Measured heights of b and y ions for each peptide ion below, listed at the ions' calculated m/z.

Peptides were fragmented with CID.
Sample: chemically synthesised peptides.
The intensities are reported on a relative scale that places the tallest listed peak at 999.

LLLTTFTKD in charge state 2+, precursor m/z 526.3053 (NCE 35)
227.175 358 b2
262.140 57 y2
340.259 151 b3
363.187 38 y3
413.221 679 y7^2
441.307 170 b4
459.787 283 b8^2
469.763 151 y8^2
510.256 189 y4
542.355 57 b5
611.304 151 y5
689.423 38 b6
712.351 358 y6
790.471 94 b7
825.435 999 y7
918.566 113 b8
938.519 57 y8

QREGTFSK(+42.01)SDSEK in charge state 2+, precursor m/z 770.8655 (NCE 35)
276.155 30 y2
285.167 120 b2
360.177 10 b6^2
363.187 999 y3
411.696 20 y7^2
414.210 180 b3
471.231 50 b4
478.214 140 y4
485.230 30 y8^2
488.746 50 b8^2
535.754 30 y9^2
564.264 20 y10^2
565.246 539 y5
572.279 70 b5
628.786 70 y11^2
633.292 20 b11^2
697.813 589 b12^2
706.836 70 y12^2
719.347 140 b6
735.352 749 y6
806.379 60 b7
822.384 250 y7
969.452 100 y8
976.485 240 b8
1063.517 160 b9
1070.500 50 y9
1127.521 140 y10
1178.544 889 b10
1256.564 130 y11
1265.576 110 b11
1394.618 240 b12
1412.665 50 y12

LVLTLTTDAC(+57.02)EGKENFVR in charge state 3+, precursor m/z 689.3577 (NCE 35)
213.160 50 b2
326.244 20 b3
427.292 30 b4
540.376 40 b5
605.288 20 y10^2
641.423 20 b6
662.801 60 y11^2
664.341 20 y5
713.325 110 y12^2
763.849 440 y13^2
820.391 230 y14^2
870.915 370 y15^2
927.457 999 y16^2
928.535 410 b9
976.991 20 y17^2
978.500 10 y8

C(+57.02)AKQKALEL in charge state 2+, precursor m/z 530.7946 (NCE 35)
232.075 90 b2
244.618 40 b4^2
261.145 80 y2
344.184 30 b6^2
360.170 50 b3
374.229 40 y3
400.726 200 b7^2
415.261 180 y7^2
445.266 60 y4
450.779 150 y8^2
465.247 999 b8^2
488.229 120 b4
573.361 80 y5
616.324 90 b5
687.361 130 b6
701.419 120 y6
800.445 330 b7
829.514 140 y7
929.487 100 b8